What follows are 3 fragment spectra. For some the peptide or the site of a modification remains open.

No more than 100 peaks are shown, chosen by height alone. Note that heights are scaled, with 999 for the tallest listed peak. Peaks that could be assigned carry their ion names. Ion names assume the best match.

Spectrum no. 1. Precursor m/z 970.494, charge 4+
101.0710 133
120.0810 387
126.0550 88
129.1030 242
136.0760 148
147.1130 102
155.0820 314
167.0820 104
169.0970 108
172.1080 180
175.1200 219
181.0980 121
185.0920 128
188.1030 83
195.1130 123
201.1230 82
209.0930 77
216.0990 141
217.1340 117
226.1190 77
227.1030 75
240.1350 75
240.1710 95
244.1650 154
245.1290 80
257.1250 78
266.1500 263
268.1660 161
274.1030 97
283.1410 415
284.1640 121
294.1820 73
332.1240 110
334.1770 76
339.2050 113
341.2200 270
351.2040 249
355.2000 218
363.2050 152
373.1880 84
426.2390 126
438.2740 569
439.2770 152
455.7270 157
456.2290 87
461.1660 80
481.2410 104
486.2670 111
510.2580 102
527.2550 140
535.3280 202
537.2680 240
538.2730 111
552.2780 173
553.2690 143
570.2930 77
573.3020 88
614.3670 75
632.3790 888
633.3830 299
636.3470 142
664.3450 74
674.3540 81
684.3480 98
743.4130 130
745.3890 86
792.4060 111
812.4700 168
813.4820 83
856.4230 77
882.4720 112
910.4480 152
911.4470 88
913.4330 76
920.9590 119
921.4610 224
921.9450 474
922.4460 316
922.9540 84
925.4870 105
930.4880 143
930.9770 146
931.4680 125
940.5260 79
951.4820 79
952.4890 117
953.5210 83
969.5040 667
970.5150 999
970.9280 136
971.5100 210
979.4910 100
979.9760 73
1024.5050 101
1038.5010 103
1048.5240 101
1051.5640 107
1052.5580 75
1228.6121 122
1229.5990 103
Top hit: unidentified
Measured neutral mass: 3877.947 Da

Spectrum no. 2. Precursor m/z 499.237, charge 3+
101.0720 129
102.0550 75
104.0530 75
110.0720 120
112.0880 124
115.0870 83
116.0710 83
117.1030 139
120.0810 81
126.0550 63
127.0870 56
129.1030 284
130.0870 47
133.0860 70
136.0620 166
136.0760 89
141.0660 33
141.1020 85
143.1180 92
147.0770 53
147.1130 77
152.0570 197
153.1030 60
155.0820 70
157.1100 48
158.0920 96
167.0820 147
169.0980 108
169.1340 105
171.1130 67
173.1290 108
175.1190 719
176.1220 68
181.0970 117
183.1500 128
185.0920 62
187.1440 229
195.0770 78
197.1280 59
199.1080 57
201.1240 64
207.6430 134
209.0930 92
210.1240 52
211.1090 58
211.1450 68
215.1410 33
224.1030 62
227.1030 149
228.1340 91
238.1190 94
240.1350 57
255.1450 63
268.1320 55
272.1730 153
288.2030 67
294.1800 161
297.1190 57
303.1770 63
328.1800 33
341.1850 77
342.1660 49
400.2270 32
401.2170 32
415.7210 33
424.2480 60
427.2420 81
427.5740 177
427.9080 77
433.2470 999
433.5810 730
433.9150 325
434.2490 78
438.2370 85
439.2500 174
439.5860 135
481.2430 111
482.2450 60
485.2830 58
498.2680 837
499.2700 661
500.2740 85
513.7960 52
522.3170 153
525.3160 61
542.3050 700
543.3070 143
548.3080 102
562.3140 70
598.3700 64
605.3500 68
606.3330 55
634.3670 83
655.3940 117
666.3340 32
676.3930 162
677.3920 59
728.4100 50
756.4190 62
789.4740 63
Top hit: no reliable match
Measured neutral mass: 1494.689 Da

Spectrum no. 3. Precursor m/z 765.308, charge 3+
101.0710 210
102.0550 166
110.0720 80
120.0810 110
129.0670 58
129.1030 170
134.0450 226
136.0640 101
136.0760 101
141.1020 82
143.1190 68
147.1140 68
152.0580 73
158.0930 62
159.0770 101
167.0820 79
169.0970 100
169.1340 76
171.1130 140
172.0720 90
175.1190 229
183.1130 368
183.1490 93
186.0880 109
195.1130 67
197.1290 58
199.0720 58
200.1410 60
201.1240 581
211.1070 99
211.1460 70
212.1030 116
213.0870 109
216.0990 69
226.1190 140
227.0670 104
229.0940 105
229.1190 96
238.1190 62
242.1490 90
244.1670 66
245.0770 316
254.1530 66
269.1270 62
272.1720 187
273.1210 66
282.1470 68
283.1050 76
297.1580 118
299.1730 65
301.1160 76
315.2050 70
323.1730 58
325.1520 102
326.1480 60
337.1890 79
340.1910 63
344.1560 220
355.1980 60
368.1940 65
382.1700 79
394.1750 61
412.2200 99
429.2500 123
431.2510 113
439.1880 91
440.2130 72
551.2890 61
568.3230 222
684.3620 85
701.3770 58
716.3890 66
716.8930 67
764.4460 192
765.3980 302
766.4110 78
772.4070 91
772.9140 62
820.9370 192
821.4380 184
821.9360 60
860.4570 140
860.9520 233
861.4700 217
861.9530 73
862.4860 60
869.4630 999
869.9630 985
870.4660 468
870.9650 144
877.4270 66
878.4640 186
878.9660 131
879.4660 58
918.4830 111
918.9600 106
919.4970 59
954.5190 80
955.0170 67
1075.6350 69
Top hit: not identified
Measured neutral mass: 2292.902 Da

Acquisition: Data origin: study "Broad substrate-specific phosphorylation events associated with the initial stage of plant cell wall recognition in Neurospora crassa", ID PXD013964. The sample comes from Neurospora crassa. The enzyme used for digestion was trypsin. The measurements were made on Q Exactive.